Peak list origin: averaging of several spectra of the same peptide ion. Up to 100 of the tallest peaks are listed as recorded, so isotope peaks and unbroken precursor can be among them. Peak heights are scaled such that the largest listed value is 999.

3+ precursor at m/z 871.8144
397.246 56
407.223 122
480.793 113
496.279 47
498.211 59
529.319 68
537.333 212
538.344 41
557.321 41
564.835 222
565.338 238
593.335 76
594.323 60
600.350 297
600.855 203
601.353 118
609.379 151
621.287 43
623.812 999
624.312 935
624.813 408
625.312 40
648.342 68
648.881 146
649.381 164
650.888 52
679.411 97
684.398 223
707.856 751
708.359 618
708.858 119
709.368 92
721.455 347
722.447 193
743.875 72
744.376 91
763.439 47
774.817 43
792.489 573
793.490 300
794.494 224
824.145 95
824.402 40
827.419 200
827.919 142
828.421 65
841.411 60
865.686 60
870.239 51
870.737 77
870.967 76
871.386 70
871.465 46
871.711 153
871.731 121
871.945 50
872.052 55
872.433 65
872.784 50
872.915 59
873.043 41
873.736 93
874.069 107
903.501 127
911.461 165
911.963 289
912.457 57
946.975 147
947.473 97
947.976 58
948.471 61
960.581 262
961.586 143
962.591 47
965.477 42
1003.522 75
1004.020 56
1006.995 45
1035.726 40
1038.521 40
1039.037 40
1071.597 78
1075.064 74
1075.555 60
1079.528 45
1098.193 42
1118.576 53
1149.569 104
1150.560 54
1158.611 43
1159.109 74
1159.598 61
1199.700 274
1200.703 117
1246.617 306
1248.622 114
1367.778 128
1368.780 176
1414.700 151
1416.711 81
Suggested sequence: IALPAAALAPAPAAPAPPSSETQLPYK
Confidence: 0.99
Mods: none; Theoretical neutral mass: 2612.4214 Da; Matched intensity: 66%; Bond coverage: 11 of 26
Annotation: 407.223 is y3+ | 498.211 is PPSSE internal | 537.333 is b6+ | 538.344 is b6+ iso1 | 623.812 is y11++ | 624.312 is y11++ iso1 | 624.813 is y11++ iso2 | 625.312 is y11++ iso3 | 707.856 is y13++ | 708.359 is y13++ iso1 | 708.858 is y13++ iso2 | 709.368 is y13++ iso3 | 721.455 is b8+ | 722.447 is b8+ iso1 | 792.489 is b9+ | 793.490 is b9+ iso1 | 794.494 is b9+ iso2 | 827.419 is y16++ | 827.919 is y16++ iso1 | 828.421 is y16++ iso2 | 911.461 is y18++ | 911.963 is y18++ iso1 | 912.457 is y18++ iso2 | 946.975 is y19++ | 947.473 is y19++ iso1 | 947.976 is y19++ iso2 | 948.471 is y19++ iso3 | 960.581 is b11+ | 961.586 is b11+ iso1 | 962.591 is b11+ iso2 | 965.477 is y8+ | 1003.522 is y20++ | 1004.020 is y20++ iso1 | 1039.037 is y21++ | 1149.569 is y10+ | 1150.560 is y10+ iso1 | 1158.611 is y24++ | 1159.109 is y24++ iso1 | 1159.598 is y24++ iso2 | 1199.700 is b14+ | 1200.703 is b14+ iso1 | 1246.617 is y11+ | 1367.778 is b16+ | 1368.780 is b16+ iso1 | 1414.700 is y13+

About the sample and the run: Sample from Zea mays. The technique used to fragment the peptides was CID.